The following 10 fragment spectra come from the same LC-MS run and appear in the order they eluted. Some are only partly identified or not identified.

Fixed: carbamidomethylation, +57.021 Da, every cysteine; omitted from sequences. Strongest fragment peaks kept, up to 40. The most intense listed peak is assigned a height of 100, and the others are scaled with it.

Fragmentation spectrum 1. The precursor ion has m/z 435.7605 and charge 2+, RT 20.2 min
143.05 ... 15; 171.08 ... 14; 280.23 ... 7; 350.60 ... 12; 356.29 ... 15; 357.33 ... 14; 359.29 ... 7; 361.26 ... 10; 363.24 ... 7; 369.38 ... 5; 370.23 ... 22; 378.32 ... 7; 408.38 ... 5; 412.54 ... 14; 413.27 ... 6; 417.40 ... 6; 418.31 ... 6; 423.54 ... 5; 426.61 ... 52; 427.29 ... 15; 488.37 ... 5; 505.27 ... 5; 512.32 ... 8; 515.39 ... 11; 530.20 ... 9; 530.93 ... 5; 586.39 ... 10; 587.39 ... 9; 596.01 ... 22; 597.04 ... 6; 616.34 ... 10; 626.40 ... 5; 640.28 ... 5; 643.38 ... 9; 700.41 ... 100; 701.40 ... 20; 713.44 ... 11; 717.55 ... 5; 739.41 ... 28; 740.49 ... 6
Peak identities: [(359.29, "y4"), (515.39, "y5"), (586.39, "y6"), (643.38, "y7"), (700.41, "y8"), (171.08, "b2"), (356.29, "b5"), (512.32, "b6"), (640.28, "b8"), (739.41, "b9"), (370.23, "b9(2+)"), (626.40, "y7-NH3"), (143.05, "a2"), (426.61, "prec-H2O(2+)"), (701.40, "y8 M+1"), (740.49, "b9 M+1")]
Top candidate: GIGGARAGVL [secure]
Intensity explained: 61%
Source protein: Ketol-acid reductoisomerase (NADP(+)) (ilvC, P37253)

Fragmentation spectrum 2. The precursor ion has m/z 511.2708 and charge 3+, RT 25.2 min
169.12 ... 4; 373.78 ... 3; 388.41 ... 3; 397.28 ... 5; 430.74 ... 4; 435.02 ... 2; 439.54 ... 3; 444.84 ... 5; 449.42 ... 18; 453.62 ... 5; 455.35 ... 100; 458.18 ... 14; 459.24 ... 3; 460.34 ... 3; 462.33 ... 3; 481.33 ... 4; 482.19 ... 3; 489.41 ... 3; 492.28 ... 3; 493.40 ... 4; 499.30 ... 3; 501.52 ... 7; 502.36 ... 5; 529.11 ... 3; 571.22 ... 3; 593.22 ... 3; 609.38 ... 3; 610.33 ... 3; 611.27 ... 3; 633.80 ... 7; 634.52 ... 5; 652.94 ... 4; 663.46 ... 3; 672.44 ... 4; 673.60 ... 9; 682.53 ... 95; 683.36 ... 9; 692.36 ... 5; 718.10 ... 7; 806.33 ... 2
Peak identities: [(458.18, "y4"), (571.22, "y5"), (672.44, "y6"), (682.53, "y12(2+)"), (455.35, "y12(3+)"), (718.10, "y13(2+)"), (169.12, "b2"), (609.38, "b6"), (373.78, "b7(2+)"), (430.74, "b8(2+)"), (481.33, "b9(2+)"), (673.60, "y12-H2O(2+)"), (449.42, "y12-H2O(3+)"), (492.28, "b5-H2O"), (459.24, "y4 M+1")]
Top candidate: PAPPFVHNTLPGRE [secure]
Intensity explained: 73%
Source protein: Manganese catalase (ydbD, P80878)

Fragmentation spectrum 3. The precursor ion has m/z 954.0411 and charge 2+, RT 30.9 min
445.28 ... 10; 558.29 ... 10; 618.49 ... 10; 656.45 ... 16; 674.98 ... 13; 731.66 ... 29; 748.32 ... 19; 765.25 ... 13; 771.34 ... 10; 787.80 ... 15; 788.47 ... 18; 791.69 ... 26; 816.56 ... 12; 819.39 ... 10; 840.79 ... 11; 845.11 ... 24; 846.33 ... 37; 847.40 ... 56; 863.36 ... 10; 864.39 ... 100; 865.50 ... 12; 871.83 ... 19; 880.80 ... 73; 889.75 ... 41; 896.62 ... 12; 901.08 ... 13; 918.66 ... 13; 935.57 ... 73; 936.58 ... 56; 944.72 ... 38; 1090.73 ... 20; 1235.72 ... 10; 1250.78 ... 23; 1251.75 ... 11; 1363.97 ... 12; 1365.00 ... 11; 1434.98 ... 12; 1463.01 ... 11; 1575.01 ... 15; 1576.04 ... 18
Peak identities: [(445.28, "y4"), (896.62, "y8"), (1090.73, "y10"), (1250.78, "y11"), (1363.97, "y12"), (1434.98, "y13"), (791.69, "y14(2+)"), (889.75, "y16(2+)"), (656.45, "b6"), (816.56, "b7"), (1235.72, "b11"), (618.49, "b11(2+)"), (674.98, "b12(2+)"), (731.66, "b13(2+)"), (1575.01, "b14"), (845.11, "b15(2+)"), (880.80, "b16(2+)"), (935.57, "b8-H2O"), (788.47, "a7"), (944.72, "prec-H2O(2+)"), (1251.75, "y11 M+1"), (1365.00, "y12 M+1")]
Top candidate: KPVFAICHGPQLLINAK selected as M+1 [secure]
Intensity explained: 54%
Source protein: General stress protein 18 (yfkM, P80876)

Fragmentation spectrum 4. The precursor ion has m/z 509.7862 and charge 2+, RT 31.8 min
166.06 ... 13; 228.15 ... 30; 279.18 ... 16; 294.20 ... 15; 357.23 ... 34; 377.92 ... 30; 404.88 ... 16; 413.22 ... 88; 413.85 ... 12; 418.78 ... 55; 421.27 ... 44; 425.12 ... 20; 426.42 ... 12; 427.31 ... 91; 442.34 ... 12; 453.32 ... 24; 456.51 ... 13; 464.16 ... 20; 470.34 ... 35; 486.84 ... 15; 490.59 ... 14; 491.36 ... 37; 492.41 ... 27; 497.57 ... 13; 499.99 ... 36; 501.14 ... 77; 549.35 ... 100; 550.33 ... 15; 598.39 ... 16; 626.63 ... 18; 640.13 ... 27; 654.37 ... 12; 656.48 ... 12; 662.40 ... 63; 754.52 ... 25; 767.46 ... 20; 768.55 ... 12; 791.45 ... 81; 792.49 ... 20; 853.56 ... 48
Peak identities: [(166.06, "y1"), (421.27, "y3"), (549.35, "y4"), (662.40, "y5"), (791.45, "y6"), (228.15, "b2"), (357.23, "b3"), (470.34, "b4"), (598.39, "b5"), (754.52, "b6"), (377.92, "b6(2+)"), (853.56, "b7"), (427.31, "b7(2+)"), (442.34, "a4"), (453.32, "b4-NH3 or y7(2+)"), (501.14, "prec-H2O(2+)"), (550.33, "y4 M+1"), (792.49, "y6 M+1")]
Top candidate: LNEIQRVF [secure]
Intensity explained: 60%

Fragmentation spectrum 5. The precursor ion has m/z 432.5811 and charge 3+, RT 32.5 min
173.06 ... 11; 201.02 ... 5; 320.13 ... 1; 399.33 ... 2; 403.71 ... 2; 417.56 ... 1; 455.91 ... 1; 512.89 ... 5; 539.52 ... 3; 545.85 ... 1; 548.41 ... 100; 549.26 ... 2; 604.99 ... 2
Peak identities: [(512.89, "y9(2+)"), (548.41, "y10(2+)"), (604.99, "y11(2+)"), (403.71, "y11(3+)"), (201.02, "b2"), (539.52, "y10-H2O(2+)"), (173.06, "a2")]
Top candidate: SLANIIDHTALK [probable]
Intensity explained: 94%
Source protein: Deoxyribose-phosphate aldolase (deoC, P39121)

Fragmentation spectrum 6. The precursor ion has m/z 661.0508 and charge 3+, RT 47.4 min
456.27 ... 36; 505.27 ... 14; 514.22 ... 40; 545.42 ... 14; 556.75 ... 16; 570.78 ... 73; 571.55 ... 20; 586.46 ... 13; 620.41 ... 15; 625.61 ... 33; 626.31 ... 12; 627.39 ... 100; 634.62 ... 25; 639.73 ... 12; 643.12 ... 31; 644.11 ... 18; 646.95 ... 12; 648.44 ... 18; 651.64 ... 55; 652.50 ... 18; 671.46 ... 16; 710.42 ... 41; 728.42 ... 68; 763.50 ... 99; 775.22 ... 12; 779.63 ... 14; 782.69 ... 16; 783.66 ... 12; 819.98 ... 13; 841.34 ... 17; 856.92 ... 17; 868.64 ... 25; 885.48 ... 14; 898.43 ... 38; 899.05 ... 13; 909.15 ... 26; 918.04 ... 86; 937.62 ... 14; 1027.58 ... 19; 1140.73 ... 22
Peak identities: no assignments
Top candidate: not identified

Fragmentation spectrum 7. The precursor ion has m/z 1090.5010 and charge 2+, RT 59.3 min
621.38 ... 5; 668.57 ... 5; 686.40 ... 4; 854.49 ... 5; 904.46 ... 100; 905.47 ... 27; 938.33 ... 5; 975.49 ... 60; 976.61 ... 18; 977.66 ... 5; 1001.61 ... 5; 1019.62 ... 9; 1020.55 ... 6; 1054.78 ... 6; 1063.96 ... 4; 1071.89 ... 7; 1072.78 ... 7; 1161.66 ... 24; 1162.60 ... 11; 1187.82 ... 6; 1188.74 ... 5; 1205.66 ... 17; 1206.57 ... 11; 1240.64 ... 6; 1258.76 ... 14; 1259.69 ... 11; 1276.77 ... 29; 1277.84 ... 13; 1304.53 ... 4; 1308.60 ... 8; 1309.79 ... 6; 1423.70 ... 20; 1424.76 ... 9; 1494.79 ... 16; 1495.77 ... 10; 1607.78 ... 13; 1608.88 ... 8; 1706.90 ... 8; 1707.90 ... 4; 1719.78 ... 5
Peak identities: [(621.38, "y5"), (904.46, "y7"), (975.49, "y8"), (1161.66, "y9"), (1308.60, "y10"), (1423.70, "y11"), (1494.79, "y12"), (1607.78, "y13"), (1706.90, "y14"), (686.40, "b7"), (1019.62, "b10"), (1205.66, "b11"), (1276.77, "b12"), (1719.78, "b15"), (668.57, "b7-H2O"), (854.49, "b9-H2O"), (1001.61, "b10-H2O"), (1258.76, "b12-H2O"), (905.47, "y7 M+1"), (976.61, "y8 M+1"), (1020.55, "b10 M+1"), (1162.60, "y9 M+1"), (1206.57, "b11 M+1"), (1259.69, "b12-H2O M+1"), (1277.84, "b12 M+1"), (1309.79, "y10 M+1"), (1424.76, "y11 M+1"), (1495.77, "y12 M+1"), (1608.88, "y13 M+1"), (1707.90, "y14 M+1")]
Top candidate: TSEGVVLADFWAPWCGPCK [secure]
Intensity explained: 90%
Source protein: Thioredoxin (trxA, P14949)

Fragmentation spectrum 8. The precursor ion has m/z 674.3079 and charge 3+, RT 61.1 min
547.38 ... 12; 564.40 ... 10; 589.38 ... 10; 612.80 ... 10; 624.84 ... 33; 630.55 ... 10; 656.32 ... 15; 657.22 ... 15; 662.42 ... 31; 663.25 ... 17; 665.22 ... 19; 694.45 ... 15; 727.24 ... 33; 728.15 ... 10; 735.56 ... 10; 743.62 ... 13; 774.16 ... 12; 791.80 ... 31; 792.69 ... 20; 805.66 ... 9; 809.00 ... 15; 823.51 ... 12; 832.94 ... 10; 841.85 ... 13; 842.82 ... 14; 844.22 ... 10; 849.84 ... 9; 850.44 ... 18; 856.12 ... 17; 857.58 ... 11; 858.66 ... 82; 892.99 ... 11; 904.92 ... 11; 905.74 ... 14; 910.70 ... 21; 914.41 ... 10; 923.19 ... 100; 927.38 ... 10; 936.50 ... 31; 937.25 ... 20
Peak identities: [(823.51, "y7"), (927.38, "b9"), (564.40, "b11(2+)"), (665.22, "b13(2+)"), (743.62, "b14(2+)"), (809.00, "b15(2+)"), (858.66, "b16(2+)"), (923.19, "b17(2+)")]
Top candidate: MPDLNAADVEAAMRMVEGT [uncertain]

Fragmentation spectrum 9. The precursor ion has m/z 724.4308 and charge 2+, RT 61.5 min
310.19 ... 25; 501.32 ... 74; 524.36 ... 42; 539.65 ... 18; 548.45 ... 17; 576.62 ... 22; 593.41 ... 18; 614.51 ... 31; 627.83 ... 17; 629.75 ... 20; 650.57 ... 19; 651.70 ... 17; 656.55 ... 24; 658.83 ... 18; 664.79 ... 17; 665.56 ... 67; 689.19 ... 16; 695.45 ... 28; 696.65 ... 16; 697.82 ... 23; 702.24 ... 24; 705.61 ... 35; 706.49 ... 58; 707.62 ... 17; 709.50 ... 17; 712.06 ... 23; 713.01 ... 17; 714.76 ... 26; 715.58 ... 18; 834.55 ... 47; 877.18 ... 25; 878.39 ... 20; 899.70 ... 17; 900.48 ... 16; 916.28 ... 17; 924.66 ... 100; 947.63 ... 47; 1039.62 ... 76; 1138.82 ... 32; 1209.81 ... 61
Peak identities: [(501.32, "y5"), (614.51, "y6"), (924.66, "y9"), (1039.62, "y10"), (1138.82, "y11"), (1209.81, "y12"), (310.19, "b3"), (524.36, "b5"), (834.55, "b8"), (947.63, "b9"), (695.45, "y7-H2O"), (593.41, "a6"), (696.65, "y7-H2O M+1")]
Top candidate: [Delta:H(2)C(2)]-VIAVDPNVIPLGSK [probable]
Intensity explained: 49%

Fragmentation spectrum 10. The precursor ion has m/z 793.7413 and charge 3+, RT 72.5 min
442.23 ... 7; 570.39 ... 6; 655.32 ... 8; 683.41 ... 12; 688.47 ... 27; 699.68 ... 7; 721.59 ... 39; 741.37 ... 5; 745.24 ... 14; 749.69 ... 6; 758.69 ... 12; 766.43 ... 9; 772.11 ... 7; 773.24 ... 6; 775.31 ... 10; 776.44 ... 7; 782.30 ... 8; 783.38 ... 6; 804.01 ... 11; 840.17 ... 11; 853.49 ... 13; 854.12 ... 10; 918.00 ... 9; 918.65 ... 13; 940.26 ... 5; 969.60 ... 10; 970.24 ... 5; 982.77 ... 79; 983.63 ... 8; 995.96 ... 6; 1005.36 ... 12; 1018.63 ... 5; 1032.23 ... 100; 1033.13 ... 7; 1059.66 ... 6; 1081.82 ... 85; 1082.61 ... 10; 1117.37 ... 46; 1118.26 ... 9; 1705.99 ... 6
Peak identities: no assignments
Top candidate: unassigned

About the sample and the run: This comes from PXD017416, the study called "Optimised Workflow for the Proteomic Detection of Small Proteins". organism=Bacillus subtilis subsp. subtilis str. 168. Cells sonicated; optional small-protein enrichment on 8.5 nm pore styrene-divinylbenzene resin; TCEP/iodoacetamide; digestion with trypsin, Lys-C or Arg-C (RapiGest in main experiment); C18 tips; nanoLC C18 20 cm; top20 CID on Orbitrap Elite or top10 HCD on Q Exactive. The sample: strain: 168 trp+; material: cells (intracellular proteins); extract: Lys-C digest; method: LTQ Orbitrap Elite, CID. Proteins were subjected to digestion with trypsin. Dissociation method: CID. Fragment m/z values are accurate only to about 0.5.